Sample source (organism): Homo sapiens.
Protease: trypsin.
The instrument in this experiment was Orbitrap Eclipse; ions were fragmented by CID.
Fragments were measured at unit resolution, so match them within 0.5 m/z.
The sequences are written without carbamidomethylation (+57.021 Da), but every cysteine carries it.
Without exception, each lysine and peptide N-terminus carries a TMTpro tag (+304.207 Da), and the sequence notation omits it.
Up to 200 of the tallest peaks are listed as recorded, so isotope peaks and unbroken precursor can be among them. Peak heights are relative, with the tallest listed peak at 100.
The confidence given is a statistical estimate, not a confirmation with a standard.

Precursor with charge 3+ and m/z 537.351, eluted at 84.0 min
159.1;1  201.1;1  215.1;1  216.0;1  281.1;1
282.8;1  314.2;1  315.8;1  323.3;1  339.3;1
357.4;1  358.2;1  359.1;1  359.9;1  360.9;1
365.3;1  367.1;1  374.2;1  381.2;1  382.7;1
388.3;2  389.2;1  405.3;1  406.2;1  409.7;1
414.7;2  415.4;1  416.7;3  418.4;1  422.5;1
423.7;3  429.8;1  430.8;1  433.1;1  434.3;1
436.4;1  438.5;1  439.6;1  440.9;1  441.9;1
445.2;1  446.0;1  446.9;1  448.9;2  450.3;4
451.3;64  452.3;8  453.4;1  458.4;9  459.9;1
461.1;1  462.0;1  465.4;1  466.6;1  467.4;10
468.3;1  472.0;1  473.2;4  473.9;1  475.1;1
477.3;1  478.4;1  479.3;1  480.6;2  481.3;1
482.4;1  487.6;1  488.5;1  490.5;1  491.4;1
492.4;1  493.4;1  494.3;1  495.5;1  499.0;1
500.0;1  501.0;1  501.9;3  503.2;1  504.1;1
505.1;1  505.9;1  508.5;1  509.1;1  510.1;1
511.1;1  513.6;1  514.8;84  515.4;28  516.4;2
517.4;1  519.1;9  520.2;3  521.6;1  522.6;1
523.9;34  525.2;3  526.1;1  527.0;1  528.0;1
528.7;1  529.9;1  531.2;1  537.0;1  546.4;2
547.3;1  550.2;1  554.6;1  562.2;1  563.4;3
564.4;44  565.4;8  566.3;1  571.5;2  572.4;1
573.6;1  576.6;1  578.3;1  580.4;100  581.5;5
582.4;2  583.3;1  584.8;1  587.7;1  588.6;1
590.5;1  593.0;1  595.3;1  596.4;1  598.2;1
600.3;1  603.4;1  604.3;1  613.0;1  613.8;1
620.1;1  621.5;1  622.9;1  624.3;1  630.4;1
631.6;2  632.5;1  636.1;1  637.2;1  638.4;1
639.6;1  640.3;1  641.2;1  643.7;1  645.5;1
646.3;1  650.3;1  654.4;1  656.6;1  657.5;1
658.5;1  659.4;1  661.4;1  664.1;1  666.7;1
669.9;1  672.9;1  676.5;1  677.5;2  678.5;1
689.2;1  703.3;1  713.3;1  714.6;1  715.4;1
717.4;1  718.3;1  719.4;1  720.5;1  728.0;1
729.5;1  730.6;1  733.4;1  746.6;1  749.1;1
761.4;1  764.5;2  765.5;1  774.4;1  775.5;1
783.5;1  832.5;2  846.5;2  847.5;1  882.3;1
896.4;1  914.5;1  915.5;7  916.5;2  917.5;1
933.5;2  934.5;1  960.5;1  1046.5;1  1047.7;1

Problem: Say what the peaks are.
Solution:
* 451.3 = y1
* 564.4 = y2
* 677.5 = y3
* 423.7 = b5^2
* 467.4 = b6^2
* 523.9 = b7^2
* 580.4 = b8^2
* 915.5 = b6-H2O
* 458.4 = b6-H2O^2
* 514.8 = b7-H2O^2
* 571.5 = b8-H2O^2
* 452.3 = y1 13C
* 565.4 = y2 13C
* 678.5 = y3 13C
* 916.5 = b6-H2O 13C

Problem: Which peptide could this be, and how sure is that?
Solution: IVESLSLLK (confidence 0.99)

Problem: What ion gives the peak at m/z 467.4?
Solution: m/z 467.4, ion b6^2, the first 6 residues (IVESLS), charge 2+.

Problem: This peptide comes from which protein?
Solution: Dynamin-like GTPase OPA1, mitochondrial (OPA1, O60313), residues 172 to 180.

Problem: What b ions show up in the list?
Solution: b5, b6, b7 and b8.